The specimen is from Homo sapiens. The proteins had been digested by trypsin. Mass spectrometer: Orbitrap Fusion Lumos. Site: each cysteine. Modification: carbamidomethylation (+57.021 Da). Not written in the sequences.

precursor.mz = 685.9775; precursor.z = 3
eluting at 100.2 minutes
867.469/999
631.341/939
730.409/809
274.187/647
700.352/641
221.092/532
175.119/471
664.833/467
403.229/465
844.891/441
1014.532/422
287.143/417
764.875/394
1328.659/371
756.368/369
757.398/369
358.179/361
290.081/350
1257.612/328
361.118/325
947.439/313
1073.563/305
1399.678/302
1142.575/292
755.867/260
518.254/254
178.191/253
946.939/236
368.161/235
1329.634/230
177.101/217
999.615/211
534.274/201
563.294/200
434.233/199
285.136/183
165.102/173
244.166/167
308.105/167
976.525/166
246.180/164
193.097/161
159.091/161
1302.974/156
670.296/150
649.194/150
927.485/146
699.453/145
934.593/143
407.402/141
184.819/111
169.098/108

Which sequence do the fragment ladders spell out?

The precursor appears at m/z 685.9775 with charge 3+; its neutral mass is 2054.911 Da.

The y-ion series, read from the C-terminus, with a start of 19.018 (water plus a proton):
y1 175.119: +156.101 = R
y2 274.187: +99.068 = V
y3 403.229: +129.042 = E
y4 518.254: +115.025 = D
y5 631.341: +113.087 = L/I
y6 730.409: +99.068 = V
y7 867.469: +137.060 = H
y8 1014.532: +147.063 = F
y10 1257.612: +243.080 = a gap (could be D + Q, or E + N, in either order)
y11 1328.659: +71.047 = A
y12 1399.678: +71.019 = A
The gap from the last y ion to the whole peptide (MH+) is 656.24, which corresponds to a gap (residues unknown)

The b series is read from the N-terminus and starts from a proton (1.007):
b2 221.092: +220.085 = a gap (could be G + Y, in either order)
b3 368.161: +147.069 = F

Given the precursor mass, the b ion at 368.161 and the y ion at 1399.678 break bonds that are 289.09 apart: a gap (could be C(+57.02) + E, in either order)

Partial sequence: (220.085 Da)F(289.09 Da)AA(243.080 Da)FHVLDEVR. Each L may be isoleucine.

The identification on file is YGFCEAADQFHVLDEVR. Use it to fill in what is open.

The gap of 220.085 is YG, calculated 220.085.
The gap of 289.09 is C(cam)E, calculated 289.073.
The gap of 243.080 is DQ, calculated 243.086.
Calculated mass 2054.916 Da; observed 2054.911 Da.

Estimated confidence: very high
Interpreted peaks: 175.119 is y1, 193.097 is a2, 221.092 is b2, 274.187 is y2, 285.136 is internal FH, 290.081 is internal CE, 308.105 is internal FC, 361.118 is internal CEA, 368.161 is b3, 403.229 is y3, 434.233 is y7^2, 518.254 is y4, 563.294 is y9-NH3^2, 631.341 is y5, 664.833 is y11^2, 700.352 is y12^2, 730.409 is y6, 755.867 is y13-H2O^2, 756.368 is y13-NH3^2, 764.875 is y13^2, 844.891 is y14^2, 867.469 is y7, 946.939 is y16^2, 947.439 is y16^2 isotope, 1014.532 is y8, 1257.612 is y10, 1328.659 is y11, 1399.678 is y12